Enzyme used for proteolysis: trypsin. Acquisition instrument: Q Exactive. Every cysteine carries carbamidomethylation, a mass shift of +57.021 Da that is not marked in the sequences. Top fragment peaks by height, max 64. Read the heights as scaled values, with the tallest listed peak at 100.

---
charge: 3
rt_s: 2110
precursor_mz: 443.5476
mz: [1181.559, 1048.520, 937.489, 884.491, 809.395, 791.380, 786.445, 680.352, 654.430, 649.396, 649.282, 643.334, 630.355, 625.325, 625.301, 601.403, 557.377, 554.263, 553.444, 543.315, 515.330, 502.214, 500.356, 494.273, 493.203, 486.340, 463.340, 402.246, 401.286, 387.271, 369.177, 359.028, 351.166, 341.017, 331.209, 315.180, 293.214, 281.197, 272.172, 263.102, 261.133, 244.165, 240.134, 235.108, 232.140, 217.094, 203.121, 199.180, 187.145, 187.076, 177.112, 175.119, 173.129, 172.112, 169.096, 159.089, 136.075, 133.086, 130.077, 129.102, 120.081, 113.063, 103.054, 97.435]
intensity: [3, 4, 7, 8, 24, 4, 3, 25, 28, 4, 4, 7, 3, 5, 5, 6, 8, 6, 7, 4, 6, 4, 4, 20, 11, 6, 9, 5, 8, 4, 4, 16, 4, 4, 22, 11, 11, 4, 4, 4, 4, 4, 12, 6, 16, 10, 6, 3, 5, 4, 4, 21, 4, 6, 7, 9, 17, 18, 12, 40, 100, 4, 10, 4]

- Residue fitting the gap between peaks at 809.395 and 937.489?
  The residue matching the gap of 128.094 is lysine (K), residue mass 128.095.

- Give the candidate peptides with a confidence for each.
  FDEKEWYVGR (prob. 0.99)

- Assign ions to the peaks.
  175.119 (y1), 232.140 (y2), 331.209 (y3), 494.273 (y4), 680.352 (y5), 809.395 (y6), 937.489 (y7), 1181.559 (y9), 263.102 (b2), 649.282 (b5), 791.380 (y6-H2O), 1048.520 (y8-H2O), 235.108 (a2), 502.214 (internal DEKE), 120.081 (immonium F), 136.075 (immonium Y), 159.089 (immonium W)

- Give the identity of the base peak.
  The peak at m/z 120.081 is immonium F: the immonium ion of phenylalanine.

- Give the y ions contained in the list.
  y1, y2, y3, y4, y5, y6, y7 and y9.